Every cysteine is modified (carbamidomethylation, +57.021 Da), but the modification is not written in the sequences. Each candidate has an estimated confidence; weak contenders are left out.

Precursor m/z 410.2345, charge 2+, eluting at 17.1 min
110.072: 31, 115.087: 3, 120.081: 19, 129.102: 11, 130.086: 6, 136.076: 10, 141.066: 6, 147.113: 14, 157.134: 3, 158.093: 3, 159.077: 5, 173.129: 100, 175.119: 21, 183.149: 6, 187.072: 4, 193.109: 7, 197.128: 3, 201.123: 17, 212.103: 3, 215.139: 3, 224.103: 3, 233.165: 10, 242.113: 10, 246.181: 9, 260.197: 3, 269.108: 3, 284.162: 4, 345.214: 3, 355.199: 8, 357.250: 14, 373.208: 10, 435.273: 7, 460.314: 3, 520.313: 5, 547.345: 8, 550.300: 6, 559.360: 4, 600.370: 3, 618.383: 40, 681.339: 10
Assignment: ADLYPIK
Posterior probability: 90%
Monoisotopic mass: 818.4538 Da
Precursor error: +0.8 ppm
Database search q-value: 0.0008
Source protein: Methyl-accepting chemotaxis protein (VC_0098, Q9KVP3)
Residues whose order the peaks leave open: A1-D2
Labelled peaks: 129.102 (y1-H2O) | 130.086 (y1-NH3) | 136.076 (Imm-Y) | 147.113 (y1) | 159.077 (a2) | 187.072 (b2) | 260.197 (y2) | 357.250 (y3) | 520.313 (y4)

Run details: This one is from Vibrio cholerae O1 biovar El Tor str. N16961. The peptides result from digestion with trypsin. Which instrument? Orbitrap Fusion Lumos.